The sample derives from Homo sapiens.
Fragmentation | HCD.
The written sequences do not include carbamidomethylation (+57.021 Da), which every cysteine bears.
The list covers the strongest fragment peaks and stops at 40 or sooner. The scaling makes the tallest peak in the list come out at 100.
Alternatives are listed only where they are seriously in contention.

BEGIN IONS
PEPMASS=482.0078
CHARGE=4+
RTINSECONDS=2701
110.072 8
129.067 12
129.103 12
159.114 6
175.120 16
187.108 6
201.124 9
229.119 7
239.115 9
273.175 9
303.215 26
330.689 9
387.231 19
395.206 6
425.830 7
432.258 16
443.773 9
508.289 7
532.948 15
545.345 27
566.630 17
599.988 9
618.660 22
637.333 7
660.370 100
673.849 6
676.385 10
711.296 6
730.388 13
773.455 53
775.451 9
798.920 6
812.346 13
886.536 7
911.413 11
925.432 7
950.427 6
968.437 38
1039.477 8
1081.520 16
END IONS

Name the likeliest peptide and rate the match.
AGVTHLEESDIIDLEKR
Est. probability: 99%
Could also be: none close

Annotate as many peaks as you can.
110.07 (Imm-H), 129.07 (b2+), 175.12 (y1+), 201.12 (VT internal), 229.12 (DI internal), 239.12 (TH internal), 273.18 (y4++), 303.22 (y2+), 330.69 (y5++), 387.23 (y6++), 395.21 (GVTH internal), 432.26 (y3+), 443.77 (y7++), 532.95 (y13+++), 545.35 (y4+), 566.63 (y14+++), 618.66 (y16+++), 660.37 (y5+), 673.85 (y11++), 730.39 (y12++), 773.46 (y6+), 798.92 (y13++), 886.54 (y7+), 1039.48 (b10+)

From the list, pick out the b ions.
b2 and b10.